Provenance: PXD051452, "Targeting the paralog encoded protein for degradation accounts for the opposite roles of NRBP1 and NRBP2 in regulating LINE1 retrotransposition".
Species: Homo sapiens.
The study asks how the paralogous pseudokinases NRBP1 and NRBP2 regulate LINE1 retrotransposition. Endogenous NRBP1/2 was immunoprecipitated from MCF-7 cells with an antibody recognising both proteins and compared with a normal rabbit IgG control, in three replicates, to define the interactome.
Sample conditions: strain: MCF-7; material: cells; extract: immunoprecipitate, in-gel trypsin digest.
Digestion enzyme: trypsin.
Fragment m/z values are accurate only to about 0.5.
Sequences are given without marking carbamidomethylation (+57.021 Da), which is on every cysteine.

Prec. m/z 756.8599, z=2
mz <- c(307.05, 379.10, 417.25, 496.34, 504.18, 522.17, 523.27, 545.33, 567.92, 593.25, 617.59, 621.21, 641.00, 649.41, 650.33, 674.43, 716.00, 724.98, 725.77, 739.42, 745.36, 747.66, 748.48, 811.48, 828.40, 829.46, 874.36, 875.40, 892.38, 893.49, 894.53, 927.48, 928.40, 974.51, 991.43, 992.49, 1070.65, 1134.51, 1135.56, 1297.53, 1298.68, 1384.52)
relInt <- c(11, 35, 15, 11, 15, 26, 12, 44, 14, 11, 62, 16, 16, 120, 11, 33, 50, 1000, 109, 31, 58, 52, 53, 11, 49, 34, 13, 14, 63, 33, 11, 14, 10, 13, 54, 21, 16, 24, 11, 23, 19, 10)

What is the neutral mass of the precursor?
1511.705 Da, found by subtracting 1.00728 from the m/z and multiplying the difference by 2.

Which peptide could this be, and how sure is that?
SQYE[+14.0157]VM[+15.9949]AEQNRK
Probability correct: 0.90

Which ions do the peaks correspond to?
b3 = 379.10 | y3 = 417.25 | b4-H2O = 504.18 | b4 = 522.17 | b4 isotope = 523.27 | y4 = 545.33 | b5 = 621.21 | y10++ = 649.41 | y5 = 674.43 | y6 = 745.36 | precursor-H2O++ = 747.66 | y7 = 892.38 | y7 isotope = 893.49 | y8 = 991.43 | y8 isotope = 992.49 | y9 = 1134.51 | y9 isotope = 1135.56 | y10 = 1297.53 | y10 isotope = 1298.68

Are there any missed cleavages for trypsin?
1, after R11.

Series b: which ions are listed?
b3, b4 and b5.

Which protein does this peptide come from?
Keratin, type I cytoskeletal 19 (KRT19, P08727), residues 254 to 265.

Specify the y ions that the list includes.
y3, y4, y5, y6, y7, y8, y9 and y10.